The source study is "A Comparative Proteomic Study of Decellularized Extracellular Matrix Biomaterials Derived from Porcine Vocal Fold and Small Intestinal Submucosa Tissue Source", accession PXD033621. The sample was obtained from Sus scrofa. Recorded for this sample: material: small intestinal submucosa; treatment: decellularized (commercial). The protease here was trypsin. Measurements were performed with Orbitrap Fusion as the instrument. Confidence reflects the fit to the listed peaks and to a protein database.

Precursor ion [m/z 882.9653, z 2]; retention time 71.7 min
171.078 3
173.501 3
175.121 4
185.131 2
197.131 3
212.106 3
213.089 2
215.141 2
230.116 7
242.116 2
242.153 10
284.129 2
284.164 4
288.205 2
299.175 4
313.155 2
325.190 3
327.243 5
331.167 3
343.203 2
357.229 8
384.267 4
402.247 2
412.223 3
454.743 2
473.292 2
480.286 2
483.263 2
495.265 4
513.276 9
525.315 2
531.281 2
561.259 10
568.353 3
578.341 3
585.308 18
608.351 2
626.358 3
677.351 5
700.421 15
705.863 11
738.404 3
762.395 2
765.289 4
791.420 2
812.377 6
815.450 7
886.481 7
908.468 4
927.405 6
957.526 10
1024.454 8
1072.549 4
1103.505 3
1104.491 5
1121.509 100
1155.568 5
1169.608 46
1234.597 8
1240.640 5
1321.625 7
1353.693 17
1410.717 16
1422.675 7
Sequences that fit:
  LAGLGP(ox)APDAADGGLAGAVR (very likely)
Modified residues: oxidation on P6
Calculated monoisotopic mass: 1763.9166 Da
Precursor error: -0.3 ppm
Share of listed intensity explained: 45%
Bond coverage: 14 of 19
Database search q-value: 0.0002
Neutral mass: 1763.916 Da
Stretches of unproven order: L1-A2, G13-L15, G17-V19
Identified fragments: [(175.121, "y(1)+"), (402.247, "y(4)+"), (473.292, "y(5)+"), (700.421, "y(8)+"), (815.450, "y(9)+"), (886.481, "y(10)+"), (957.526, "y(11)+"), (1072.549, "y(12)+"), (1169.608, "y(13)+"), (585.308, "y(13)++"), (1240.640, "y(14)+"), (1353.693, "y(15)+"), (677.351, "y(15)++"), (1410.717, "y(16)+"), (705.863, "y(16)++"), (762.395, "y(17)++"), (185.131, "b(2)+"), (242.153, "b(3)+"), (525.315, "b(6)+"), (578.341, "b(7)-H2O+"), (171.078, "GP(ox) internal"), (213.089, "PD internal"), (242.116, "GP(ox)A internal"), (284.129, "APD internal"), (284.164, "LGP(ox) internal"), (299.175, "AGLG internal")]